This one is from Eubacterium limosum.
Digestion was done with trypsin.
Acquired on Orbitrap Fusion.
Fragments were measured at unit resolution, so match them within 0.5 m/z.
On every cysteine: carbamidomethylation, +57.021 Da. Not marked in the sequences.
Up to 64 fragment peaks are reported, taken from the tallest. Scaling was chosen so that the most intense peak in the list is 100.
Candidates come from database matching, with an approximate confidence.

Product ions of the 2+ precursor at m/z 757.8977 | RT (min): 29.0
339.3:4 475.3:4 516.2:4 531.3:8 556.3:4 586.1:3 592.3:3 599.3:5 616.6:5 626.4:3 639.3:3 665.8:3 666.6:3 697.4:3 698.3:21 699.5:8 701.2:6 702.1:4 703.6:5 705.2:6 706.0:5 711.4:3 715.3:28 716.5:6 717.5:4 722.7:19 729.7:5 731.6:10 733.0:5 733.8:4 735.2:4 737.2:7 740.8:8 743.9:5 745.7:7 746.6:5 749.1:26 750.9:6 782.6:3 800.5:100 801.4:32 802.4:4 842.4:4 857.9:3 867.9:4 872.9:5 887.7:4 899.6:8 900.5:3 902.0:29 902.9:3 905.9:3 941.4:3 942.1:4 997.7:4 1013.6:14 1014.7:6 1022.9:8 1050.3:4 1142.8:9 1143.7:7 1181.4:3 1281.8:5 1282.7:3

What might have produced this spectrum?
LAGMENVPIDAAVSK
Certainty: 0.99

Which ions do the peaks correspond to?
{"475.3": "y5", "703.6": "y7", "800.5": "y8", "899.6": "y9", "1013.6": "y10", "1142.8": "y11", "715.3": "b7", "1281.8": "b13", "782.6": "y8-H2O", "599.3": "b6-NH3", "697.4": "b7-H2O", "698.3": "b7-NH3", "749.1": "prec-H2O++", "699.5": "b7-NH3 isotope", "716.5": "b7 isotope", "801.4": "y8 isotope", "900.5": "y9 isotope", "1014.7": "y10 isotope", "1143.7": "y11 isotope", "1282.7": "b13 isotope"}